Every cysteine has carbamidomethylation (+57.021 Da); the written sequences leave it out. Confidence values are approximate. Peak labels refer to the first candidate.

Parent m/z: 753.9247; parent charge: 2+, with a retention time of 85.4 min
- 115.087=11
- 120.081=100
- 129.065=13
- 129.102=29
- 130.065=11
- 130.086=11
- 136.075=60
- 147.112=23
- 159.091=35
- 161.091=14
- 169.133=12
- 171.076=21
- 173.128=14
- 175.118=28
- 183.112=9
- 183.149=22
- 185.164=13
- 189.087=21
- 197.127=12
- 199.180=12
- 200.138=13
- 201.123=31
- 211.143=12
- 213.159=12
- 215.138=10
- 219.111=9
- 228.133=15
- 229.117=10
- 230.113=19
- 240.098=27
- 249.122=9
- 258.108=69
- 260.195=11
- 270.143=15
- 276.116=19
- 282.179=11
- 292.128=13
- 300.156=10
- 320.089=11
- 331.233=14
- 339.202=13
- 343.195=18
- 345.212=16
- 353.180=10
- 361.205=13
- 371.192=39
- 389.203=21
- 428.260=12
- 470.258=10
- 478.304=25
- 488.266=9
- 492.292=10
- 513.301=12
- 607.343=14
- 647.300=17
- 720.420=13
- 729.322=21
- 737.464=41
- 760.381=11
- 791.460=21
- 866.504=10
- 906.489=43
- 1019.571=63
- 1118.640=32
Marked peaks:
147.112: y(1)
260.195: y(2)
331.233: y(3)
478.304: y(4)
607.343: y(5)
720.420: y(6)
791.460: y(7)
906.489: y(8)
1019.571: y(9)
1118.640: y(10)
189.087: b(2)
276.116: b(3)
389.203: b(4)
488.266: b(5)
129.102: y(1)-H2O
130.086: y(1)-NH3
171.076: b(2)-H2O
258.108: b(3)-H2O
371.192: b(4)-H2O
470.258: b(5)-H2O
161.091: a(2)
361.205: a(4)
173.128: internal-SL-CO
183.112: internal-SL-H2O
185.164: internal-LV-CO
201.123: internal-SL
213.159: internal-LV
219.111: internal-FA
229.117: internal-ID
300.156: internal-IDA
120.081: F immonium
First choice: TSSLVIDALEFALK (99%)
Modifications: none
Elemental formula: C69H115N15O22
Theoretical neutral mass: 1505.8341 Da
Matched intensity: 57%
Backbone bonds with an ion: 12 of 13
Species: Phaeodactylum tricornutum
Precursor neutral mass: 1505.835 Da
Order not shown by the fragments: T1-S2

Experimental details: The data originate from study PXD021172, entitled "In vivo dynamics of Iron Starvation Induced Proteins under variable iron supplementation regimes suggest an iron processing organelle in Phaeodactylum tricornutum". Organism: Phaeodactylum tricornutum. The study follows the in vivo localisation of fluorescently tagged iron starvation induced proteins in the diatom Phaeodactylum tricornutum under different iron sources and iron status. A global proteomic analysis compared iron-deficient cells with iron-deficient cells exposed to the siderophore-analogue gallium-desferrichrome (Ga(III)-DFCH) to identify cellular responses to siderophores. Sample details: material: cells. Proteins were proteolysed with trypsin. Data were collected on Q Exactive Plus.